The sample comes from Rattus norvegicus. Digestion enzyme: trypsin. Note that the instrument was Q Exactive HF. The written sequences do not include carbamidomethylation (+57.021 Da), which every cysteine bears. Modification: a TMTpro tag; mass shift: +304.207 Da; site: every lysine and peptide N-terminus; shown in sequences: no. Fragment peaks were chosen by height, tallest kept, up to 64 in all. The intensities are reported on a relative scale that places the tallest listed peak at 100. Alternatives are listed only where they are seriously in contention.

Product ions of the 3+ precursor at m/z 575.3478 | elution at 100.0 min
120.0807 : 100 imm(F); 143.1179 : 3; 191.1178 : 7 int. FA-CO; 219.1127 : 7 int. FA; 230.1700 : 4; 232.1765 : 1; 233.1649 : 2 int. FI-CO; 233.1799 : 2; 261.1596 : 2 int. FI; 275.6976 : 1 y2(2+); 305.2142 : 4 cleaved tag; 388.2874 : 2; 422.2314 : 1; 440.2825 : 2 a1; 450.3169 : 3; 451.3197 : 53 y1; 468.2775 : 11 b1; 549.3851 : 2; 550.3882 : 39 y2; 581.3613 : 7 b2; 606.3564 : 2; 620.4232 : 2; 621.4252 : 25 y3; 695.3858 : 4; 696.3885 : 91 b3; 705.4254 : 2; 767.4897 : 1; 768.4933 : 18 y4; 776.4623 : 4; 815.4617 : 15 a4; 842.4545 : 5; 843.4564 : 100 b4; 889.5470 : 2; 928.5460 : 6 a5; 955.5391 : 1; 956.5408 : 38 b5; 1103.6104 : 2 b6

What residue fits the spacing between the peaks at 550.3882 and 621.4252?
Gap 71.0370: alanine (A), residue mass 71.0371.

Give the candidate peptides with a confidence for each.
YLDFIFAVK
Probability correct: 99%

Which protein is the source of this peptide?
Lysosome-associated membrane glycoprotein 2 (Lamp2, P17046), residues 282 to 290.